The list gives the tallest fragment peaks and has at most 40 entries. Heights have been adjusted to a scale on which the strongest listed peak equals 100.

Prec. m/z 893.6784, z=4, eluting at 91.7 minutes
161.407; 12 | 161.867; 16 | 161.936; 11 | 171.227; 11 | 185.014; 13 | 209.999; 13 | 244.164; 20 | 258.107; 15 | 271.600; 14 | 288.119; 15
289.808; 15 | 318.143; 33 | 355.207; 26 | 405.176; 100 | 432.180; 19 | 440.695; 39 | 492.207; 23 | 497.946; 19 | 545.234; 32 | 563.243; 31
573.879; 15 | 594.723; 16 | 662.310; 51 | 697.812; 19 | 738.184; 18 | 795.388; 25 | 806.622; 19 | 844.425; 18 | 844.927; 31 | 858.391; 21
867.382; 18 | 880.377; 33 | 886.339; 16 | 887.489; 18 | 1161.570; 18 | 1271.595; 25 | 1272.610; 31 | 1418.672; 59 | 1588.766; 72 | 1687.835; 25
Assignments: y3 +HAK 355.207, y11 1271.595, y12 +F 1418.672, y14 +GL 1588.766, y15 +V 1687.835, y15^2+ 844.425, y21^2+ 1161.570, b2 +(ac)-FQ 318.143, b3 +S 405.176, b4 +S 492.207, b5 +A 563.243, b6 +V 662.310, b8 +M(ox)A 880.377, b5-18 545.234, QE internal 258.107, EAS internal 288.119, y15^2+ isotope 844.927
Best candidate: (ac)-FQSSAVM(ox)ALQEASEAYLVGLFEDTNLC(cam)AIHAK [uncertain, 40%]

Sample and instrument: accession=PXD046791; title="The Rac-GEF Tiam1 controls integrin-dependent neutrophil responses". The analysed material came from Mus musculus. The study asks how the Rac-GEF Tiam1 controls neutrophil adhesion, migration and effector responses. Proteins binding nucleotide-free GST-Rac1-G15A were pulled down from fMLP-stimulated wild type and Tiam1 knockout mouse neutrophils and identified by mass spectrometry. Sample details: material: neutrophils; treatment: fMLP; bait GST-Rac1-G15A; extract: GST-Rac1-G15A pull-down, high-pH reversed-phase fractions. Proteins were digested with trypsin. Note that the data were acquired on Orbitrap Fusion Lumos with HCD fragmentation.